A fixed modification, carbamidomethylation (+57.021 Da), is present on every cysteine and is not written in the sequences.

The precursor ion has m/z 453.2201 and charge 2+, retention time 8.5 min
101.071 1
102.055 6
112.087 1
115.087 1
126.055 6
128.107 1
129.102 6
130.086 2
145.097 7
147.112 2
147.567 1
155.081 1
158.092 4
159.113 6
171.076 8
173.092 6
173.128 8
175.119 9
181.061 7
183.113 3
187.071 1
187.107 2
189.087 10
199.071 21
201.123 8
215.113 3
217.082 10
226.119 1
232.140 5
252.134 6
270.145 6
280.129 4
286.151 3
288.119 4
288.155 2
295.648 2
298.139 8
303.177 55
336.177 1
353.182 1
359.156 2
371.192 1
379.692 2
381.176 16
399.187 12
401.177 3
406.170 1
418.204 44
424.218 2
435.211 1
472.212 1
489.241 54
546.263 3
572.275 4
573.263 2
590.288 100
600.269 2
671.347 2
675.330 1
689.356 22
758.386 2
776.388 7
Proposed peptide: ESVTADAGR 0.99
Chemical formula: C35H60N12O16; Monoisotopic mass: 904.4250 Da; Bonds covered: 8 of 8; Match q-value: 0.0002; Precursor neutral mass: 904.426 Da; Order not shown by the fragments: none
Explained peaks:
175.119: y1
232.140: y2
303.177: y3
418.204: y4
489.241: y5
590.288: y6
295.648: y6^2
689.356: y7
776.388: y8
217.082: b2
158.092: y1-NH3
215.113: y2-NH3
286.151: y3-NH3
401.177: y4-NH3
472.212: y5-NH3
572.275: y6-H2O
573.263: y6-NH3
671.347: y7-H2O
336.177: y7-H2O^2
379.692: y8-H2O^2
199.071: b2-H2O
298.139: b3-H2O
399.187: b4-H2O
102.055: a1
189.087: a2
288.155: a3
145.097: internal TA-CO
155.081: internal TA-H2O
159.113: internal SV-CO
173.092: internal TA
173.128: internal VT-CO
183.113: internal VT-H2O
187.071: internal AD
187.107: internal SV
201.123: internal VT
288.119: internal TAD
359.156: internal TADA
112.087: Imm-R-NH3

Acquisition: Organism of origin: Homo sapiens. Sample details: material: right atrium biopsy; clinical group: mitral valve regurgitation; fraction: 5. Digested with trypsin. The instrument was Q Exactive, and the fragmentation method was HCD.